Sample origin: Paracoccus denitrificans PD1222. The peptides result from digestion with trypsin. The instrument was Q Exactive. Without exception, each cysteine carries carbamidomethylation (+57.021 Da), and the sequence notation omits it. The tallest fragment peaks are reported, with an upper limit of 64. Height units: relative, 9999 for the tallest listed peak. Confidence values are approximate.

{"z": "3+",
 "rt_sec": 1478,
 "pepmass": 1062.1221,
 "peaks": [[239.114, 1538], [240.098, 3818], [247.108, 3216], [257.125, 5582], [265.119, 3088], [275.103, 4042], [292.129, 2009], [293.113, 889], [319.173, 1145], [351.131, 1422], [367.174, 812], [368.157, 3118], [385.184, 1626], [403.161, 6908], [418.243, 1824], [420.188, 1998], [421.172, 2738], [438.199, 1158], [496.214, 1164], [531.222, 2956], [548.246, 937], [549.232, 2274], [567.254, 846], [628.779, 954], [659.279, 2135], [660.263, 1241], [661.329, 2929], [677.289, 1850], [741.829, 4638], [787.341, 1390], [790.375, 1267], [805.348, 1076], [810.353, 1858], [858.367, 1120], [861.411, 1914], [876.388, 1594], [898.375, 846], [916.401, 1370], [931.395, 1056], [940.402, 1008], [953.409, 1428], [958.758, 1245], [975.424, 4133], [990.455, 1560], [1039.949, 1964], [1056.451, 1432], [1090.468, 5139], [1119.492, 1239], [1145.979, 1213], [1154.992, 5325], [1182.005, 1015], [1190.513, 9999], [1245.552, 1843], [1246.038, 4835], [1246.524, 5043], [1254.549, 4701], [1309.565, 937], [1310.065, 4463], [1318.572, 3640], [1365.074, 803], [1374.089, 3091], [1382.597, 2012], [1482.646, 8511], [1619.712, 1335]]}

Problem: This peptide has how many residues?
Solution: The peptide has 28 residues.

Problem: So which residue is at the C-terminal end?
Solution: That is arginine (R).

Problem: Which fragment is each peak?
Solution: 1190.513 [y22^2+], 1482.646 [y14], 403.161 [b3-18], 257.125 [int(QQ)], 1154.992 [y21^2+], 1090.468 [y20^2+], 1246.038 [y23-17^2+], 1254.549 [y23^2+], 741.829 [y14^2+], 1310.065 [y24-17^2+], 975.424 [y18^2+], 275.103 [b2-18], 1318.572 [y24^2+], 1374.089 [y25-17^2+], 265.119 [a2], 531.222 [b4-18], 661.329 [y7], 421.172 [b3], 549.232 [b4], 659.279 [b5-18], 1382.597 [y25^2+], 292.129 [int(YQ)], 420.188 [int(YQQ)], 1039.949 [y19^2+], 861.411 [y9], 810.353 [y15^2+], 677.289 [b5], 418.243 [y4], 385.184 [int(QQQ)], 876.388 [b7], 990.455 [y10], 1056.451 [precursor-17^3+], 787.341 [b6-18], 1619.712 [y15], 790.375 [y8], 660.263 [b5-17], 1119.492 [y11], 1145.979 [y21-18^2+], 319.173 [y3], 858.367 [b7-18], 805.348 [b6], 931.395 [y17-17^2+], 1182.005 [y22-17^2+], 628.779 [y12^2+], 548.246 [int(YQQQ)], 1309.565 [y24-18^2+], 293.113 [b2]

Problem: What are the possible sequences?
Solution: EYQQQQAETEAQMHPEHEEAEGGEVSGR (very strong)

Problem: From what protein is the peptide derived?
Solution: Protein translocase subunit SecA (secA, A1B592), residues 837 to 864.

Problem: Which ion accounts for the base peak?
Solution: The ion y22^2+ gives the peak at m/z 1190.513; it corresponds to the last 22 residues (AETEAQMHPEHEEAEGGEVSGR), charge 2+.

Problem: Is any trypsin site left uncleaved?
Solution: No missed cleavages.